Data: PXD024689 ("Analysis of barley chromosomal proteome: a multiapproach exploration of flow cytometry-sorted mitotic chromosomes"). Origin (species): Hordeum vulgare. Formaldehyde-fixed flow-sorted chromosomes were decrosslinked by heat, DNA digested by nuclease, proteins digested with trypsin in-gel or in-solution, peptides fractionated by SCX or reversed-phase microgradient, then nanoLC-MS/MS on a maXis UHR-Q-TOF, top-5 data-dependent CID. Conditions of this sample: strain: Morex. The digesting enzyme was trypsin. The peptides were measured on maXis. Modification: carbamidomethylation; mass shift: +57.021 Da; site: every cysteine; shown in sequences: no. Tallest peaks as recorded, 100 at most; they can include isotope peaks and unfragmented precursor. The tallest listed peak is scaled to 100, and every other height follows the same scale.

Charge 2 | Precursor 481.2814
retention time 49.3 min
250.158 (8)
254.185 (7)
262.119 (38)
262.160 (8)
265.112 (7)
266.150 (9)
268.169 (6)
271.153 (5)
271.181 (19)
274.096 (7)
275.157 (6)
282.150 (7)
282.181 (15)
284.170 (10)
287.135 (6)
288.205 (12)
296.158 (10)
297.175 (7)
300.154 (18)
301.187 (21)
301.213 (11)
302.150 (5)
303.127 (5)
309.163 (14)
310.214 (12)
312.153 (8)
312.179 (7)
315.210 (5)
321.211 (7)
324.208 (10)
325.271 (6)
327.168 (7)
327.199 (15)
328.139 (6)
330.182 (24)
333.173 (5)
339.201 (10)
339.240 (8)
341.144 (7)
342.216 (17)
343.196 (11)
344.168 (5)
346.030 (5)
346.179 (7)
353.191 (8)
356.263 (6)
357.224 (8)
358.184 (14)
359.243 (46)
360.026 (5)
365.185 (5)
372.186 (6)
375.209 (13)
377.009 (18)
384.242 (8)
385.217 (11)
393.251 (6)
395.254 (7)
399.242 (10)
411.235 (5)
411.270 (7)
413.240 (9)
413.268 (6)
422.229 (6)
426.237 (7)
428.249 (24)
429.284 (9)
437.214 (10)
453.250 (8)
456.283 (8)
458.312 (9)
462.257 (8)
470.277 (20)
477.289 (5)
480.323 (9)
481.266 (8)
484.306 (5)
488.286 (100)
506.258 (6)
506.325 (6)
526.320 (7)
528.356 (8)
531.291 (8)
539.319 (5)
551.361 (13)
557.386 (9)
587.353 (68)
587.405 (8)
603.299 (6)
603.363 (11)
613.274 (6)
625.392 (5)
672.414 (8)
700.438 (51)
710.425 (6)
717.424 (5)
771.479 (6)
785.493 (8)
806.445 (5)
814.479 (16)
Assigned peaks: 288.205 y2 +LR, 359.243 y3 +A, 488.286 y4 +E, 587.353 y5 +V, 700.438 y6 +L, 814.479 y7 +N, 262.119 b2 +FN, 375.209 b3 +L, 271.181 y2-NH3, 342.216 y3-NH3, 470.277 y4-H2O, 358.184 b3-NH3, 413.240 internal-LVEA
Assignment: FNLVEALR
Conf.: 0.99
Other candidates: nothing close
Modifications: none
Calculated monoisotopic mass: 960.5393 Da
Precursor mass error: +9.3 ppm
Matched intensity: 37%
Bonds covered: 6 of 7
Source protein: Condensin-1 complex subunit CAP-D2 (LOC123424905, A0A8I6XD54)
Taxon: Hordeum vulgare
Order not shown by the fragments: L7-R8